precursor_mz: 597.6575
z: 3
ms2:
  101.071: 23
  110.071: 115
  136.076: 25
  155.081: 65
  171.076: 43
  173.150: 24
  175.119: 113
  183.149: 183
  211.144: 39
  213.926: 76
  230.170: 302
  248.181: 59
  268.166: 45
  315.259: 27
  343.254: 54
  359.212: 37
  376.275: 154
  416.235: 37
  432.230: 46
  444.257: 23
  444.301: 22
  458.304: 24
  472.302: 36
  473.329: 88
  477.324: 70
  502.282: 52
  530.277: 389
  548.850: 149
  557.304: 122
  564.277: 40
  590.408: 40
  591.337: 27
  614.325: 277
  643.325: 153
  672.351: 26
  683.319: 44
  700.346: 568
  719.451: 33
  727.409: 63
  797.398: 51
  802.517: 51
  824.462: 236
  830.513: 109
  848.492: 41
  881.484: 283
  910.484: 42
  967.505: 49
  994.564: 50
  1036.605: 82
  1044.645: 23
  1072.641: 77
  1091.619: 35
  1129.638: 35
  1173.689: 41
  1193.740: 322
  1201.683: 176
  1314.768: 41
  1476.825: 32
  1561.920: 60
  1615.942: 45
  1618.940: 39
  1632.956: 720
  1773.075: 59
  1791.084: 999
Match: [TMT6plex]-EGNP[Oxidation]GPLGPIGP[Oxidation]P[Oxidation]GVR 75%
Measured neutral mass: 1789.951 Da
Labelled peaks: 175.119 y1, 444.257 y4, 557.304 y5, 614.325 y6, 727.409 y7, 824.462 y8, 881.484 y9, 994.564 y10, 1091.619 y11, 359.212 b1, 416.235 b2, 530.277 b3, 643.325 b4, 700.346 b5, 797.398 b6, 910.484 b7, 967.505 b8, 683.319 b5-17, 502.282 a3, 672.351 a5, 268.166 int(GPL), 230.170 cleaved tag

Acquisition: The sample comes from Homo sapiens. Pilot study mapping proteome and phosphoproteome changes in Barrett's esophagus lesions versus paired adjacent normal squamous tissue and biopsies from non-Barrett's patients. Two cohorts of ten biopsies each (discovery, deeply fractionated; validation, shallow) were TMT-multiplexed, with phosphopeptide enrichment. The protein sample was treated with trypsin for digestion. The spectra were recorded on Q Exactive HF-X. Processing: isotope clusters collapsed and converted to charge 1; other peaks left as measured.